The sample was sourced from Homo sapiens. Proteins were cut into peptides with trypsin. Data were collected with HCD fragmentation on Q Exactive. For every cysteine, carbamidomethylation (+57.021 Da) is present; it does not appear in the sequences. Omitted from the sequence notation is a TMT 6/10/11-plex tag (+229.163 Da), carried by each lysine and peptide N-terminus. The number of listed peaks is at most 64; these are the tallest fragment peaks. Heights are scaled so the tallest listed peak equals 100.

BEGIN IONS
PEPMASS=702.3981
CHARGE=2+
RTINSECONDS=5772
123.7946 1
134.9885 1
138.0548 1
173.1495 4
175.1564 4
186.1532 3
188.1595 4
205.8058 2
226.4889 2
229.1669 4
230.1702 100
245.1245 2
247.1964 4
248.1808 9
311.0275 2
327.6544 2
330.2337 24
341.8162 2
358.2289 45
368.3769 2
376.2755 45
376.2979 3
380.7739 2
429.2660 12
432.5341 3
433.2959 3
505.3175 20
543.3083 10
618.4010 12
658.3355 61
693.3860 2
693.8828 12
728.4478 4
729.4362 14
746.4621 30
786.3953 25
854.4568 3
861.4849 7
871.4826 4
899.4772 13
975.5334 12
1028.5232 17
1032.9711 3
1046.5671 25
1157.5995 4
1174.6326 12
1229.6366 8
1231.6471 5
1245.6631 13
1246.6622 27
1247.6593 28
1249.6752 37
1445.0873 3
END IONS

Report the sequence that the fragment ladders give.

A precursor at m/z 702.3981 with charge 2+ means a neutral mass of 1402.782 Da.

Reading the y ions from the C-terminus, with water plus a proton (19.018) as the start:
y1 376.2755: +357.2577 = K(+229.16)
y2 505.3175: +129.0420 = E
y3 618.4010: +113.0835 = L/I
y4 746.4621: +128.0611 = Q
y5 861.4849: +115.0228 = D
y6 975.5334: +114.0485 = N
y7 1046.5671: +71.0337 = A
Going from the last y ion to the whole peptide (MH+): 357.22 = Q with the terminal +229.16

We read the b series from the N-terminus, starting from a proton (1.007):
b1 358.2289: +357.2216 = Q with the terminal +229.16
b2 429.2660: +71.0371 = A
b3 543.3083: +114.0423 = N
b4 658.3355: +115.0272 = D
b5 786.3953: +128.0598 = Q
b6 899.4772: +113.0819 = L/I
b7 1028.5232: +129.0460 = E
Subtract the last b ion from the whole peptide (MH+, less water): 357.26 = K(+229.16)

QANDQLEK matches; calculated mass 1402.782 Da. The masses do not tell L from I, so that choice is not read from the ladders.

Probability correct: 99%
Matched peaks: intact tag = 230.17, a1 = 330.23, b1 = 358.23, y1 = 376.28, b2 = 429.27, y2 = 505.32, b3 = 543.31, y3 = 618.40, b4 = 658.34, prec-H2O^2 = 693.39, prec-NH3^2 = 693.88, y4-H2O = 728.45, y4-NH3 = 729.44, y4 = 746.46, b5 = 786.40, y5 = 861.48, a6 = 871.48, b6 = 899.48, y6 = 975.53, b7 = 1028.52, y7 = 1046.57